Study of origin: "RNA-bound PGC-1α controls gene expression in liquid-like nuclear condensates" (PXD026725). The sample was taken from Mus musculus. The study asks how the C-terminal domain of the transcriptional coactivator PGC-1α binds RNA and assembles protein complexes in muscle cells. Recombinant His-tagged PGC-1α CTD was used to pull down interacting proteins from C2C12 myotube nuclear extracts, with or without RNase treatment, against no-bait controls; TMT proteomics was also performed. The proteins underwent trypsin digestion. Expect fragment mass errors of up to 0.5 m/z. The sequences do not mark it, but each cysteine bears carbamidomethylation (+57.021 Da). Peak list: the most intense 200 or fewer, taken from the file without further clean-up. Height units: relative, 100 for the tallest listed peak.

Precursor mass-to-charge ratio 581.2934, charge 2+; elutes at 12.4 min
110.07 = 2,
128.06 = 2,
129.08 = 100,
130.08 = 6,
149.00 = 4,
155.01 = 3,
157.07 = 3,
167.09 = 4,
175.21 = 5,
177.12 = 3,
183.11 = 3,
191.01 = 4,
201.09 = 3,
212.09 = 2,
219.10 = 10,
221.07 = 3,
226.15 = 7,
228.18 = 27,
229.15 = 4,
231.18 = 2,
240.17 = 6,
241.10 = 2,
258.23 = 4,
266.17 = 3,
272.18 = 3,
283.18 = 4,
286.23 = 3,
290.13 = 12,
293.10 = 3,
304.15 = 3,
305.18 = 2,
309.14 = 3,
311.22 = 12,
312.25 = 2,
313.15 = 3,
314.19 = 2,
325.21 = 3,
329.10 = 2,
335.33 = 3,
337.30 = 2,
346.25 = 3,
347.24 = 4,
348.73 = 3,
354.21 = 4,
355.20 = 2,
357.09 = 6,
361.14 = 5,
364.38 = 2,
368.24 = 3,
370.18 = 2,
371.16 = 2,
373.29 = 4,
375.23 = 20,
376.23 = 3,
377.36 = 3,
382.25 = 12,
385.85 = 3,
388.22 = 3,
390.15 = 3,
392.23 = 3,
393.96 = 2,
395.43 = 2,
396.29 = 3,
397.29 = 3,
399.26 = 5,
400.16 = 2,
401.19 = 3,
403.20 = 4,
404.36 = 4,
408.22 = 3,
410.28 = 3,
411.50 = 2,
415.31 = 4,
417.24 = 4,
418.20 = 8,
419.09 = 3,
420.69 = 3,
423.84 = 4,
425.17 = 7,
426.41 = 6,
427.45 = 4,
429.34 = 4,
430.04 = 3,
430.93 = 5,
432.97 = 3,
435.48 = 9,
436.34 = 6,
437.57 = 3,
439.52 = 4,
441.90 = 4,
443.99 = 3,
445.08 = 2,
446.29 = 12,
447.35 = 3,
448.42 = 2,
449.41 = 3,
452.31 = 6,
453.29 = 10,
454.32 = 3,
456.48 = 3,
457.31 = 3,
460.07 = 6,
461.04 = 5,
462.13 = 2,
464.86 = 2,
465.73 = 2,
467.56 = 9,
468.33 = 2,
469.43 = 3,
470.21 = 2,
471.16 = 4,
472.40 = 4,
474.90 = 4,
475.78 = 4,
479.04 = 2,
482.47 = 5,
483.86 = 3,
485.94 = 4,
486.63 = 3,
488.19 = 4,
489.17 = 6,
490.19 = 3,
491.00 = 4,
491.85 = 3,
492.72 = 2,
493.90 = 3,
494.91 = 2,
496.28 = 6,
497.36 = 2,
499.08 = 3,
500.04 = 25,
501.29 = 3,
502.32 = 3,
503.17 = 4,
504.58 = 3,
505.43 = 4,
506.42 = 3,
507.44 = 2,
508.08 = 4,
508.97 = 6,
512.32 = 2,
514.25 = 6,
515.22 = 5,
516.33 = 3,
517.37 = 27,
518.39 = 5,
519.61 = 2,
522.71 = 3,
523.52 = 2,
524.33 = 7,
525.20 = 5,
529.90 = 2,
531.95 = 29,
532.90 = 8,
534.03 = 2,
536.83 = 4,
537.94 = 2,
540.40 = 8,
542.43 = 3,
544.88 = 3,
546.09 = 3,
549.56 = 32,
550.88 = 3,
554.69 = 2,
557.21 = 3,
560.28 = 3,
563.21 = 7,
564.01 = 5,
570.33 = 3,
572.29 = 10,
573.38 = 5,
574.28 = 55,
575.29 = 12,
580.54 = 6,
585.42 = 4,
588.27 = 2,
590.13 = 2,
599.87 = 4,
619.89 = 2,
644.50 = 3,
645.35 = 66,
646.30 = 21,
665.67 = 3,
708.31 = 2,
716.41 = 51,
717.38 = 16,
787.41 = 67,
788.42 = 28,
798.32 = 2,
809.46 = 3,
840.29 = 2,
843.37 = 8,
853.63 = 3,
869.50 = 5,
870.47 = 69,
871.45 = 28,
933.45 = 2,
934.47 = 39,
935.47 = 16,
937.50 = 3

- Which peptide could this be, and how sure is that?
  VKM(ox)AAAGGGGGGGR [firm, 99%]

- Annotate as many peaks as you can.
  175.21 [y1], 346.25 [y4], 403.20 [y5], 574.28 [y8], 645.35 [y9], 716.41 [y10], 787.41 [y11], 934.47 [y12], 531.95 [y13++], 228.18 [b2], 375.23 [b3], 446.29 [b4], 570.33 [b6-H2O], 347.24 [a3], 517.37 [b5 or y7], 572.29 [precursor-H2O++], 376.23 [b3 M+1], 447.35 [b4 M+1], 575.29 [y8 M+1], 646.30 [y9 M+1], 717.38 [y10 M+1], 788.42 [y11 M+1], 935.47 [y12 M+1]

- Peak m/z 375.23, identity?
  The peak at m/z 375.23 belongs to b3, i.e. the first 3 residues (VKM), charge 1+.

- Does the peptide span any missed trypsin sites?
  1: after K2.

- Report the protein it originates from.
  Heterogeneous nuclear ribonucleoprotein L (Hnrnpl, Q8R081), residues 33 to 46.

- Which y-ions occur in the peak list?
  y1, y4, y5, y8, y9, y10, y11, y12 and y13.